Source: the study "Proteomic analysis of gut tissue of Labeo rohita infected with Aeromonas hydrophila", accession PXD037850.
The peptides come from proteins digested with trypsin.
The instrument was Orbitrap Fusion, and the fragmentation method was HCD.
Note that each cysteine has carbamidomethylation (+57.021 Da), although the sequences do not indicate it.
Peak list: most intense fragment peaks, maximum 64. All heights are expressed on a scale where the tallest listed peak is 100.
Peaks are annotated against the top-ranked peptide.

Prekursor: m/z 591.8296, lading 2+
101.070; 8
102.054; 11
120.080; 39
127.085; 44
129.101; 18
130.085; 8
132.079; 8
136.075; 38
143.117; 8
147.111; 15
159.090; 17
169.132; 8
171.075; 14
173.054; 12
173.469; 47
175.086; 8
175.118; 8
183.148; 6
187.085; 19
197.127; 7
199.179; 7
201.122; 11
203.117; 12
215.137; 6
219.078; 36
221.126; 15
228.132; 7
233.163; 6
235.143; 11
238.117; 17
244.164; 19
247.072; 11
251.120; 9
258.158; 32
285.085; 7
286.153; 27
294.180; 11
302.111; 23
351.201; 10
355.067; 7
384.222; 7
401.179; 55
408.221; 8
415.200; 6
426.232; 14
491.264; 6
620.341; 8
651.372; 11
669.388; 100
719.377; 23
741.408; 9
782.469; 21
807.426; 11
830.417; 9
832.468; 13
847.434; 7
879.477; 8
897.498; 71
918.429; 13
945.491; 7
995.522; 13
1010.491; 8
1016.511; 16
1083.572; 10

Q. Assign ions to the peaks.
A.
ion	m/z
y1 +K	147.111
y2 +P	244.164
y5²⁺ +IGT	258.158
y7 +PG	669.388
y8 +L	782.469
y9 +D	897.498
y10 +W	1083.572
b2 +VW	286.153
b3 +D	401.179
y1-H2O	129.101
y1-NH3	130.085
y4-H2O	384.222
y7-H2O	651.372
y9-H2O	879.477
int GIG	228.132
int PGIGT	426.232
imm. W	159.090

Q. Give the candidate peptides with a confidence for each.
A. VWDLPGIGTPK
Confidence in the match: secure, 99%

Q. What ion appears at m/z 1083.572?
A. The identity of the m/z 1083.572 peak is y10: the last 10 residues (WDLPGIGTPK), charge 1+.

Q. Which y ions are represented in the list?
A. y1, y2, y5, y7, y8, y9 and y10.